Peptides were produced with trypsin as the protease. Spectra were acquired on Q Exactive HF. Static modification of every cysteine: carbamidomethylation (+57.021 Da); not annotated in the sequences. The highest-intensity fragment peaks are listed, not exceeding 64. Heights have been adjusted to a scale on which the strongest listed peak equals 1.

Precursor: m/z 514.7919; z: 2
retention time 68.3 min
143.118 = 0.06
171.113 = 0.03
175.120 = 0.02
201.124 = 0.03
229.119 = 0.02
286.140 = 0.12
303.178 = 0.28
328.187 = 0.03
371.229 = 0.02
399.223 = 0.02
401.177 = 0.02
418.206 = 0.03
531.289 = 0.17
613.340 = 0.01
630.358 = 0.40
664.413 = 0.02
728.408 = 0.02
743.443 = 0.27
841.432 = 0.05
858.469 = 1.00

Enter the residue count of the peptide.
Number of residues: 9.

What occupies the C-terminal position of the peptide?
That is arginine (R).

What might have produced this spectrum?
AVDIVLDQR 99%

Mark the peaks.
m/z 858.469: y7
m/z 630.358: y5
m/z 303.178: y2
m/z 743.443: y6
m/z 531.289: y4
m/z 286.140: b3
m/z 143.118: a2
m/z 201.124: int. DI-CO
m/z 171.113: b2
m/z 418.206: y3
m/z 328.187: int. VDI
m/z 371.229: a4
m/z 399.223: b4
m/z 175.120: y1
m/z 401.177: y3-NH3
m/z 229.119: int. DI

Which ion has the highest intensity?
m/z 858.469 is y7: the last 7 residues (DIVLDQR), charge 1+.

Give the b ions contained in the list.
b2, b3 and b4.